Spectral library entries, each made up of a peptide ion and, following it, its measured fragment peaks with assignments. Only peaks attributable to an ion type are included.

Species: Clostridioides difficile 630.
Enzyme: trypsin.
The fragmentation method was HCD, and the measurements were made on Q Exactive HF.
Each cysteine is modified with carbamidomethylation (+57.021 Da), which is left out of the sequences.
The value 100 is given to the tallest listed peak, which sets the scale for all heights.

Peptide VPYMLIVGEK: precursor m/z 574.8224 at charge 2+
102.056 8.1% (imm. E)
129.103 23.2% (y1-H2O)
130.087 13.5% (y1-NH3)
136.076 36.2% (imm. Y)
147.113 26.4% (y1)
169.134 29.4% (a2)
187.072 2.0% (GE internal)
197.129 23.0% (b2)
199.181 7.3% (LI-CO internal)
227.176 2.7% (LI internal)
233.129 73.7% (PY-CO internal)
245.133 8.8% (ML internal)
258.145 3.0% (y2-H2O)
261.124 48.5% (PY internal)
267.117 8.3% (YM-CO internal)
276.159 2.0% (y2)
286.141 2.2% (VGE internal)
295.110 11.7% (YM internal)
333.177 32.9% (y3)
358.216 6.2% (MLI internal)
360.194 2.9% (b3)
392.164 23.0% (PYM internal)
399.225 3.3% (IVGE internal)
408.195 12.5% (YML internal)
432.246 39.8% (y4)
505.248 16.7% (PYML internal)
525.289 46.9% (y9^2)
545.331 29.3% (y5)
604.317 2.0% (b5)
618.336 9.3% (PYMLI internal)
658.414 43.4% (y6)
717.402 2.8% (b6)
789.454 100.0% (y7)
952.518 92.7% (y8)
1049.566 24.3% (y9)
Conf.: 0.99

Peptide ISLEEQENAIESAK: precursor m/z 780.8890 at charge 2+
102.056 8.0% (imm. E)
129.102 54.0% (y1-H2O)
130.086 22.5% (y1-NH3)
147.113 40.7% (y1)
173.128 71.4% (a2)
183.113 22.9% (b2-H2O)
201.123 73.5% (b2)
215.139 28.8% (LE-CO internal)
218.150 6.5% (y2)
241.081 6.3% (EE-H2O internal)
243.134 48.0% (LE internal)
258.109 6.4% (EQ internal)
259.091 9.1% (EE internal)
296.198 59.1% (b3-H2O)
305.183 63.7% (y3)
314.207 5.8% (b3)
330.167 24.5% (SLE internal)
369.141 11.3% (EEQ-H2O internal)
387.154 6.3% (EEQ internal)
416.214 11.4% (y4-H2O)
434.226 61.5% (y4)
443.254 7.2% (b4)
459.208 23.7% (SLEE internal)
547.310 29.8% (y5)
618.346 33.1% (y6)
732.387 59.3% (y7)
861.426 69.1% (y8)
972.462 39.9% (y9-NH3)
989.496 60.8% (y9)
1100.527 27.4% (y10-H2O)
1101.511 6.2% (y10-NH3)
1118.531 100.0% (y10)
1229.565 21.6% (y11-H2O)
1247.573 71.5% (y11)
1360.660 23.3% (y12)
1447.701 16.6% (y13)
Conf.: 0.99

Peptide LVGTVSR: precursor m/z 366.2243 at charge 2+
112.088 1.5% (imm. R-NH3)
158.093 3.7% (y1-NH3)
159.077 1.2% (GT internal)
175.119 11.2% (y1)
185.165 56.2% (a2)
201.123 1.0% (TV internal)
213.160 8.4% (b2)
245.125 7.9% (y2-NH3)
251.144 1.0% (y5-H2O^2)
262.150 2.4% (y2)
300.677 1.2% (y6-H2O^2)
344.193 2.5% (y3-NH3)
345.177 1.2% (GTVS internal)
361.220 3.5% (y3)
462.267 3.6% (y4)
501.279 9.6% (y5-H2O)
519.289 100.0% (y5)
600.346 2.7% (y6-H2O)
601.335 1.3% (y6-NH3)
618.357 18.2% (y6)
Conf.: 0.99

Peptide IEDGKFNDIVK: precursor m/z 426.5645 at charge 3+
102.056 18.2% (imm. E)
120.081 32.3% (imm. F)
129.103 100.0% (y1-H2O)
130.087 47.9% (y1-NH3)
147.113 61.6% (y1)
215.139 44.4% (a2)
225.124 17.5% (b2-H2O)
243.133 21.2% (b2)
246.181 25.9% (y2)
460.764 5.9% (y8^2)
518.277 6.1% (y9^2)
588.338 11.0% (y5)
735.404 36.4% (y6)
Conf.: 0.99

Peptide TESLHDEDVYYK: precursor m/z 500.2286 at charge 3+
102.055 5.5% (imm. E)
110.072 51.3% (imm. H)
129.102 44.5% (y1-H2O)
130.087 30.6% (y1-NH3)
136.076 100.0% (imm. Y)
147.113 37.4% (y1)
203.103 71.5% (a2)
213.089 4.9% (b2-H2O)
231.098 19.3% (b2)
253.092 12.6% (HD internal)
292.165 3.7% (y2-H2O)
310.176 39.1% (y2)
320.171 4.4% (SLH-H2O internal)
338.181 5.6% (SLH internal)
360.102 3.9% (DED internal)
473.239 19.2% (y3)
497.164 11.8% (HDED internal)
534.735 48.6% (y8^2)
572.306 13.6% (y4)
634.794 9.1% (y10^2)
690.313 4.6% (y11-H2O^2)
690.816 4.6% (y11-H2O^2 13C)
699.318 4.8% (y11^2)
816.379 10.2% (y6)
927.371 4.7% (b8)
931.399 34.2% (y7)
Conf.: 0.99

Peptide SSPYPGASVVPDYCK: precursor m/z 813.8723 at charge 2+
129.102 13.9% (y1-H2O)
130.086 4.4% (y1-NH3)
136.076 25.5% (imm. Y)
147.113 11.1% (y1)
155.081 9.4% (PG internal)
226.118 13.2% (PGA internal)
233.129 50.5% (PY-CO internal)
240.133 2.9% (ASV-H2O internal)
254.114 19.9% (b3-H2O)
258.145 9.1% (ASV internal)
261.124 16.5% (PY internal)
272.122 3.5% (b3)
307.143 12.5% (y2)
412.219 12.8% (PGASV internal)
417.175 3.1% (b4-H2O)
470.207 14.0% (y3)
511.287 18.0% (PGASVV internal)
596.790 25.7% (y11^2)
682.288 100.0% (y5)
781.356 23.5% (y6)
880.417 4.7% (y7)
967.453 17.0% (y8)
1038.491 8.6% (y9)
1095.515 14.5% (y10)
1192.566 58.7% (y11)
Conf.: 0.90